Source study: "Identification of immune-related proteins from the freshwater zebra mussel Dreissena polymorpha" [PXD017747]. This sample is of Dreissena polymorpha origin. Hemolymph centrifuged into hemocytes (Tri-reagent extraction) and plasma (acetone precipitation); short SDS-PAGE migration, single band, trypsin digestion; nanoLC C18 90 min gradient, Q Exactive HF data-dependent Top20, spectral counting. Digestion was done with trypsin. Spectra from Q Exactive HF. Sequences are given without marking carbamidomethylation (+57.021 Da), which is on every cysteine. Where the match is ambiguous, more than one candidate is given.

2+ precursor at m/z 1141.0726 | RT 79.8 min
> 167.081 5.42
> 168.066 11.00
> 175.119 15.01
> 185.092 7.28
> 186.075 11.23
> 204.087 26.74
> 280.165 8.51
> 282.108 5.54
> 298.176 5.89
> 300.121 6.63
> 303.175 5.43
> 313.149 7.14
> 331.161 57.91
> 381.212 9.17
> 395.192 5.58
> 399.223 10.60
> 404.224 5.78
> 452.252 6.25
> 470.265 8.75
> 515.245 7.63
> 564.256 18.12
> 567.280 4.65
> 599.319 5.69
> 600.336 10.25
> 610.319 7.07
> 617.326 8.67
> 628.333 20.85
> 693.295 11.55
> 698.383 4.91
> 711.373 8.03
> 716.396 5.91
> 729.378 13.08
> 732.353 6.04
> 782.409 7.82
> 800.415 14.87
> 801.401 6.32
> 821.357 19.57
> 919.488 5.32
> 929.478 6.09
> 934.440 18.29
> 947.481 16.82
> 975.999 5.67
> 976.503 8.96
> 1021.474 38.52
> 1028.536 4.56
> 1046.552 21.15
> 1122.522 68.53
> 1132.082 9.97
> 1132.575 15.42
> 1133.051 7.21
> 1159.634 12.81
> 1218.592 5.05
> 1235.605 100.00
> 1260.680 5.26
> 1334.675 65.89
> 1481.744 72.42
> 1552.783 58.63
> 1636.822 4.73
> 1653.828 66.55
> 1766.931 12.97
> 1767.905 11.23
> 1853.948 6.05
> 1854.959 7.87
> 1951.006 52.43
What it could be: {"KSDPSLTAFVLTSLQECTQR": 0.90}
Molecular formula: C97H161N27O34S
From protein: NTR domain-containing protein (DPMN_187031, A0A9D4DN93)
Position in protein: 951-970
Species: Dreissena polymorpha
Order not fixed by the main ion series: K1-D3
Annotation: 175.12 = y1; 303.18 = y2; 404.22 = y3; 564.26 = y4; 693.30 = y5; 821.36 = y6; 934.44 = y7; 1021.47 = y8; 1122.52 = y9; 1235.61 = y10; 1334.68 = y11; 1481.74 = y12; 1552.78 = y13; 1653.83 = y14; 1853.95 = y16; 1951.01 = y17; 976.00 = y17++; 331.16 = b3; 515.25 = b5; 628.33 = b6; 729.38 = b7; 800.42 = b8; 947.48 = b9; 1046.55 = b10; 1159.63 = b11; 1260.68 = b12; 313.15 = b3-H2O; 610.32 = b6-H2O; 711.37 = b7-H2O; 782.41 = b8-H2O; 929.48 = b9-H2O; 1028.54 = b10-H2O; 600.34 = a6; 919.49 = a9; 1132.08 = prec-H2O++; 1132.58 = prec-NH3++; 167.08 = internal-PS-H2O; 185.09 = internal-PS; 280.17 = internal-PSL-H2O; 282.11 = internal-SDP-H2O; 298.18 = internal-PSL; 300.12 = internal-SDP; 399.22 = internal-PSLT; 470.27 = internal-PSLTA; 617.33 = internal-PSLTAF; 976.50 = y17++ iso1; 1854.96 = y16 iso1